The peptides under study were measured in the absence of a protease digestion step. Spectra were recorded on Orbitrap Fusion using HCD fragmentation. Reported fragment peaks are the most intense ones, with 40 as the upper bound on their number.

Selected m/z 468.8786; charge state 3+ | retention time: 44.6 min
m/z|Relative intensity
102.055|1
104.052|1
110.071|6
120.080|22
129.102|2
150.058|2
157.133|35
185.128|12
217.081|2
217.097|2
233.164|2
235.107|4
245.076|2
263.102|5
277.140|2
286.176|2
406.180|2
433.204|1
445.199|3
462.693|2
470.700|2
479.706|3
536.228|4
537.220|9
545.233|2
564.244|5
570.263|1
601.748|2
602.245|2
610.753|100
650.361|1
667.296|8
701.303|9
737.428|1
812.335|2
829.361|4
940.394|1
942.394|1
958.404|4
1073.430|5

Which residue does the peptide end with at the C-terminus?
The residue is methionine (M).

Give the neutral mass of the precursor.
With 1.00728 as the proton mass, (m/z − 1.00728) × 3 = 1403.614 Da.

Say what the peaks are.
150.058 y1 +M, 564.244 y4 +REE, 701.303 y5 +H, 829.361 y6 +Q, 958.404 y7 +E, 479.706 y7++, 1073.430 y8 +D, 537.220 y8++, 610.753 y9++ +F, 667.296 y10++ +L, 445.199 y10+++, 185.128 b2 +AL, 812.335 y6-NH3, 406.180 y6-H2O++, 940.394 y7-H2O, 470.700 y7-H2O++, 601.748 y9-H2O++, 602.245 y9-NH3++, 157.133 a2, 217.081 internal DE-CO, 235.107 internal FD-CO, 245.076 internal DE, 263.102 internal FD, 102.055 Imm-E, 104.052 Imm-M, 110.071 Imm-H, 120.080 Imm-F

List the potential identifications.
- ALFDEQHREEM (very strong)